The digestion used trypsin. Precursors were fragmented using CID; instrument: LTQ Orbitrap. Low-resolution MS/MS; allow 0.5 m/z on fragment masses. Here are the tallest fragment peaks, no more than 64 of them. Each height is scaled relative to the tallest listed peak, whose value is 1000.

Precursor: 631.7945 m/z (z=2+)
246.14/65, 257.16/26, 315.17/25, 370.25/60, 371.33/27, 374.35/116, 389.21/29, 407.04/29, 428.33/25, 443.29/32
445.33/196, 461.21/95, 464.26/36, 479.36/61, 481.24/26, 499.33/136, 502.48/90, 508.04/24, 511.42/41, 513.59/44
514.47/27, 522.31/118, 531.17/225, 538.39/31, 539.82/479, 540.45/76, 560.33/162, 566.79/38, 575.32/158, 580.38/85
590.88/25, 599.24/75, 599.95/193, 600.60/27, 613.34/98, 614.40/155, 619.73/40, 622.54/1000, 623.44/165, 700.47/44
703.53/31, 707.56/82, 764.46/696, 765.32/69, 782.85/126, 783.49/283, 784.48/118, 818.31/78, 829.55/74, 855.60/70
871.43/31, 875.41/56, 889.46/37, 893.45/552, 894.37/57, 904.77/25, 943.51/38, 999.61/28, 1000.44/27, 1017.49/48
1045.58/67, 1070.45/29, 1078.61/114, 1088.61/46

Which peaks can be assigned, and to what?
246.14: y2 +AR, 374.35: y3 +Q, 445.33: y4 +A, 560.33: y5 +D, 707.56: y6 +M[Oxidation], 764.46: y7 +G, 893.45: y8 +E, 511.42: y9(2+) +Q, 1078.61: y10 +G, 539.82: y10(2+), 575.32: y11(2+) +A, 370.25: b4, 499.33: b5 +E, 703.53: b7 +GM[Oxidation], 889.46: b9 +DA, 1017.49: b10 +Q, 1088.61: b11 +A, 428.33: y4-NH3, 875.41: y8-H2O, 502.48: y9-H2O(2+), 481.24: b5-H2O, 538.39: b6-H2O, 871.43: b9-H2O, 1070.45: b11-H2O, 622.54: precursor-H2O(2+), 765.32: y7 13C, 894.37: y8 13C

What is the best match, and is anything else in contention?
LAGQEGM[Oxidation]DAQAR
Est. probability: 99%